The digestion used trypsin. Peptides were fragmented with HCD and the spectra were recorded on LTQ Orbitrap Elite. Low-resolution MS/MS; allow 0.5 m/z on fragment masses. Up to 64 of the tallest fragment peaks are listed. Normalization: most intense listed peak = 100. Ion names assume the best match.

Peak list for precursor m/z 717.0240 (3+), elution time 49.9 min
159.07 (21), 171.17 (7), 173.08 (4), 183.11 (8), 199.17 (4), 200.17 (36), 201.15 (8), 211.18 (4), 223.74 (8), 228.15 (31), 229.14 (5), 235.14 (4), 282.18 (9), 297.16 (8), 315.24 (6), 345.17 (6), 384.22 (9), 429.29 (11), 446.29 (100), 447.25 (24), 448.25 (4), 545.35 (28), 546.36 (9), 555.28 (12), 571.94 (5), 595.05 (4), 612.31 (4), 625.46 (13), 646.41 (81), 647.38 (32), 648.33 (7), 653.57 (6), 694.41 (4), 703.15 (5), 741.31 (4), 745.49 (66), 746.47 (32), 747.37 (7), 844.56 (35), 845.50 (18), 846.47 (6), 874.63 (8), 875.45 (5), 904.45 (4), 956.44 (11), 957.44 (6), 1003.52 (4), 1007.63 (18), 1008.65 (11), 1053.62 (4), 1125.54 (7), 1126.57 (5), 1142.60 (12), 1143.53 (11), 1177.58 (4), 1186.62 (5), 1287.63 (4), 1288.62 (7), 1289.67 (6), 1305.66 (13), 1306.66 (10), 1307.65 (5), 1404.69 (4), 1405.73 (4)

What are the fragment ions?
446.29 y4+; 223.74 y4++; 545.35 y5+; 646.41 y6+; 745.49 y7+; 844.56 y8+; 1007.63 y9+; 874.63 y15++; 228.15 b2+; 315.24 b3+; 612.31 b6+; 956.44 b9+; 1142.60 b10+; 571.94 b10++; 1305.66 b11+; 653.57 b11++; 1404.69 b12+; 429.29 y4-NH3+; 211.18 b2-NH3+; 297.16 b3-H2O+; 384.22 b4-H2O+; 1125.54 b10-NH3+; 1287.63 b11-H2O+; 1288.62 b11-NH3+; 200.17 a2+; 159.07 imm W; 447.25 y4+ isotope; 546.36 y5+ isotope; 647.38 y6+ isotope; 746.47 y7+ isotope; 845.50 y8+ isotope; 957.44 b9+ isotope; 1008.65 y9+ isotope; 1126.57 b10-NH3+ isotope; 1289.67 b11-NH3+ isotope; 1306.66 b11+ isotope

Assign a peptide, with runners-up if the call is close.
NLSSPIDNDWYVVTVPSSR
Estimated probability: 99%
Not ruled out: -

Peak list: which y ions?
y4, y5, y6, y7, y8, y9 and y15.